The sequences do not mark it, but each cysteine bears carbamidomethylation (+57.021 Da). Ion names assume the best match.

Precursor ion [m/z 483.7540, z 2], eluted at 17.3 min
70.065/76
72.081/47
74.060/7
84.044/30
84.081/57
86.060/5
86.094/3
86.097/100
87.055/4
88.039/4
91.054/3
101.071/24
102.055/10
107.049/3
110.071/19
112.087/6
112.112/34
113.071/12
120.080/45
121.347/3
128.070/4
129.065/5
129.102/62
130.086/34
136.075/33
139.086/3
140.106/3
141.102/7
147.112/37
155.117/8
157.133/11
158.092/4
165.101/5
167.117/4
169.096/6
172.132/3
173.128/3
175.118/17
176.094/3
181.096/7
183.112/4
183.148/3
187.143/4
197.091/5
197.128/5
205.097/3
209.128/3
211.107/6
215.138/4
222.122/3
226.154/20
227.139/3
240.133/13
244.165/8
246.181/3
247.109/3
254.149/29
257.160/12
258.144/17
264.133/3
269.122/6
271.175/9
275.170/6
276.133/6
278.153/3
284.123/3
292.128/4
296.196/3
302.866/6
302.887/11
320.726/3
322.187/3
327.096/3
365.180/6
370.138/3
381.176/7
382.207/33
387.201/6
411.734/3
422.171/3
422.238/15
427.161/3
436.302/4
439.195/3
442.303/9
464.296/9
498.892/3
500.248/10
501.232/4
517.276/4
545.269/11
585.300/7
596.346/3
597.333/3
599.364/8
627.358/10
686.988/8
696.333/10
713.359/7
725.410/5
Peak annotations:
- y1 +K, 147.112
- y2 +Q, 275.170
- y3 +F, 422.238
- y4 +Y, 585.300
- y5 +Q, 713.359
- b1 +[Delta:H(2)C(2)]-L, 140.106
- b2 +N, 254.149
- b3 +Q, 382.207
- b4 +Y, 545.269
- y1-H2O, 129.102
- y1-NH3, 130.086
- y2-H2O, 257.160
- y2-NH3, 258.144
- y5-NH3, 696.333
- b3-NH3, 365.180
- a1, 112.112
- a2, 226.154
- a4, 517.276
- internal QYF, 439.195
- immonium Q-NH3, 84.044
- immonium K-NH3, 84.081
- immonium L/I, 86.097
- immonium N, 87.055
- immonium Q, 101.071
- immonium F, 120.080
- immonium Y, 136.075
Sequences that fit:
#1 [Delta:H(2)C(2)]-LNQYFQK 90%
PTMs: an acetaldehyde adduct on the N-terminus; Calculated monoisotopic mass: 965.4971 Da; Mass error: -3.7 ppm; Explained intensity: 55%; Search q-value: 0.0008; From protein: ATP-dependent RNA helicase A (Dhx9, O70133); Protein positions: 187-193; Observed mass: 965.493 Da

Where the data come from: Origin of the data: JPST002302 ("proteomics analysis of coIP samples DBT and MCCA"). Derived from Mus musculus. Experimental condition: treatment: anti-DBT antibody pull-down. Protease for the digest: trypsin. Spectra were acquired by HCD fragmentation; the instrument was Q Exactive.